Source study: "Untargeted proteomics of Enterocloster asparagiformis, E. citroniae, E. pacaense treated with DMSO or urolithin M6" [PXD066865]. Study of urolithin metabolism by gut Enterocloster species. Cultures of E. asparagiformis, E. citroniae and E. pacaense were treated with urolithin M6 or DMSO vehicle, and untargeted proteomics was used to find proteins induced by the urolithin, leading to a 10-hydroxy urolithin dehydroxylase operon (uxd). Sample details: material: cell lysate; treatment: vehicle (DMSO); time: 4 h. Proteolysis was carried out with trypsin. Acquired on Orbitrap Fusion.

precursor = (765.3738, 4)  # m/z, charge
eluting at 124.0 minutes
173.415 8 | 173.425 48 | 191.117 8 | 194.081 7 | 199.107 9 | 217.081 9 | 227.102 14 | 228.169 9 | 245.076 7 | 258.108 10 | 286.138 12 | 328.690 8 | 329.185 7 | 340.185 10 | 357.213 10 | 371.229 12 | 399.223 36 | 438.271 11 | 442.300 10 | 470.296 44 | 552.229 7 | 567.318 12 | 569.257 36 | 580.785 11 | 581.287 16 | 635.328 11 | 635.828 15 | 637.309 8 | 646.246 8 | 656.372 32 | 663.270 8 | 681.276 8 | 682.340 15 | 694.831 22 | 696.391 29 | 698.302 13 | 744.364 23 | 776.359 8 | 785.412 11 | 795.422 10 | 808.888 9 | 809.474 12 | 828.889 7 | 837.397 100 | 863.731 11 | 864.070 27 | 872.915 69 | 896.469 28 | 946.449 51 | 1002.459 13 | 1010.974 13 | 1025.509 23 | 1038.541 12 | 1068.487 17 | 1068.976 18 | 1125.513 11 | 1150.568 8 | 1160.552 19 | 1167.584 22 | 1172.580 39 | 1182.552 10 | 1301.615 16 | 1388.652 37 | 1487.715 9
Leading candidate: VKEIPELNDEFAGEVSEFETLDEYKK (0.99)
Modifications: none | Formula: C137H208N30O49 | Precursor mass error: -1.5 ppm | From protein: Trigger factor (tig, C0D191) | Position in protein: 244-269 | Residues the ladder does not order: V1-K2, P5-E6, Y24-K26
Peak identities: internal PE-CO at 199.11; internal SE at 217.08; internal PE at 227.10; b2 at 228.17; internal DE at 245.08; internal AGE at 258.11; internal GEV at 286.14; b3-NH3 at 340.19; b3 at 357.21; internal KEI at 371.23; y3 at 438.27; a4 at 442.30; b4 at 470.30; y4 at 567.32; internal PELND at 569.26; y5 at 682.34; y11^2+ at 694.83; b6 at 696.39; internal PELNDE at 698.30; y12^2+ at 744.36; y6 at 795.42; y13^2+ at 808.89; b7 at 809.47; y14-NH3^2+ at 828.89; y14^2+ at 837.40; y22^3+ at 863.73; y22^3+ iso1 at 864.07; y15^2+ at 872.92; y7 at 896.47; y16^2+ at 946.45; y17-NH3^2+ at 1002.46; y17^2+ at 1010.97; y8 at 1025.51; b9 at 1038.54; y18^2+ at 1068.49; y19^2+ at 1125.51; b10-NH3 at 1150.57; b10 at 1167.58; y9 at 1172.58; y10 at 1301.62; y11 at 1388.65; y12 at 1487.72